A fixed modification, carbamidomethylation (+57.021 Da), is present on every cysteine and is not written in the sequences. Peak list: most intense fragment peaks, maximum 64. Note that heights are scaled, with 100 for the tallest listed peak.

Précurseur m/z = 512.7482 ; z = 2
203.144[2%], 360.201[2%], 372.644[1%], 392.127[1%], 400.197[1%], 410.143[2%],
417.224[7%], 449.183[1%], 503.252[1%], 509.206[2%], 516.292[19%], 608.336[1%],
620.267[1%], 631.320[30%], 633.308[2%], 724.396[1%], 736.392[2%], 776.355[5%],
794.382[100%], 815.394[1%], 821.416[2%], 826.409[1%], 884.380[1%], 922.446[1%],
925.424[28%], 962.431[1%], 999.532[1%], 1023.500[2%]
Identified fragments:
360.201 → y3
400.197 → y4-NH3
410.143 → MYD internal
417.224 → y4
509.206 → b4
516.292 → y5
631.320 → y6
794.382 → y7
925.424 → y8
Proposed peptide: VMYDVGGQR
Probability: 0.99
Matched intensity: 87%
Precursor neutral mass: 1023.482 Da
Residues whose order the peaks leave open: G7-R9

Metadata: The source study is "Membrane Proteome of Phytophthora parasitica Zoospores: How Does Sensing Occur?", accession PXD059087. This sample is of Phytophthora nicotianae origin. Protease for the digest: trypsin. Which instrument? timsTOF Pro.